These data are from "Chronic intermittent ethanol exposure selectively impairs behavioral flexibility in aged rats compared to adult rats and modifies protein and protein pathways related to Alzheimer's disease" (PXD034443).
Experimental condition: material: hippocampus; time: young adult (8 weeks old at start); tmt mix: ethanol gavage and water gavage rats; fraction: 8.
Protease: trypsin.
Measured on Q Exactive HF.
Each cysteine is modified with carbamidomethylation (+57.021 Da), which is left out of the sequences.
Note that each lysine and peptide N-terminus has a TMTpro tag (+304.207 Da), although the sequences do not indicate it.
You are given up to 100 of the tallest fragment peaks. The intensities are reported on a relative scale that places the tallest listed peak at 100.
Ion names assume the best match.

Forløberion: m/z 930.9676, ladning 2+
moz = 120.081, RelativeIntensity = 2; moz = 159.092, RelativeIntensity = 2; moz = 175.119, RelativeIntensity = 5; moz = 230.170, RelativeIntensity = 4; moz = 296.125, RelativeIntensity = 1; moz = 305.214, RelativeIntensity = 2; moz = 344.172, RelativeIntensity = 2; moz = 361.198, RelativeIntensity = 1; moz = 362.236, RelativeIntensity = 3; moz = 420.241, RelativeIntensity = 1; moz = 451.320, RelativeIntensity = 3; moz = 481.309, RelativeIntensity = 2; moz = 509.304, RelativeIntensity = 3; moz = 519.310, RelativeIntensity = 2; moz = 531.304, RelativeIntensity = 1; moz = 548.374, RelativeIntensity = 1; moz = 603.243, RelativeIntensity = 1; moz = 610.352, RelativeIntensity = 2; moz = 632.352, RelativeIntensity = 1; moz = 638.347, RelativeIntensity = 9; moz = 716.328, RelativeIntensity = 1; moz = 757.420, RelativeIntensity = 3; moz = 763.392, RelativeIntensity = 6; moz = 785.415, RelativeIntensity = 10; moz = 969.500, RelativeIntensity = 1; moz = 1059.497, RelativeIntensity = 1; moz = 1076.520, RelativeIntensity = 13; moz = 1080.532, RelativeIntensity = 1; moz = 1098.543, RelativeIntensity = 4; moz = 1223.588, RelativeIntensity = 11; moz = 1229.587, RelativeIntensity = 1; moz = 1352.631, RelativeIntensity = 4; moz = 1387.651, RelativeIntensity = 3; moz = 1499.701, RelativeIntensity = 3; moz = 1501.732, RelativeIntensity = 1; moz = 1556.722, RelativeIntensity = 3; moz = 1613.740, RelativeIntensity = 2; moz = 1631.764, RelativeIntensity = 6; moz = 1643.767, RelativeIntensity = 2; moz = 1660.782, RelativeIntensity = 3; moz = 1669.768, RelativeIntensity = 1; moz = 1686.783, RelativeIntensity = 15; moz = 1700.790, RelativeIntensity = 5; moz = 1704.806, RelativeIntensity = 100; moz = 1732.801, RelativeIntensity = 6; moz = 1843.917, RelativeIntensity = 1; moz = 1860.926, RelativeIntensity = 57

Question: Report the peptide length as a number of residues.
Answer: 13 residues long.

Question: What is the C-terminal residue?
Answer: R = arginine.

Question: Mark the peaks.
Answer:
mz,ion
175.119,y1
361.198,y2
531.304,y4
632.352,y5
763.392,y6
1076.520,y9
1223.588,y10
1352.631,y11
1499.701,y12
362.236,b1
509.304,b2
638.347,b3
785.415,b4
969.500,b6
1098.543,b7
1229.587,b8
1387.651,b10
344.172,y2-NH3
1059.497,y9-NH3
1080.532,b7-H2O
481.309,a2
610.352,a3
757.420,a4
1860.926,prec
603.243,internal-PSEMTG
120.081,imm(F)
159.092,imm(W)
305.214,intact tag

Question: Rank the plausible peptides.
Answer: GFEFPSEMTGIWR
Reliability: almost certain

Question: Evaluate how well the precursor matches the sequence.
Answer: The mass error is +0.3 ppm, as the calculated m/z is 930.9673.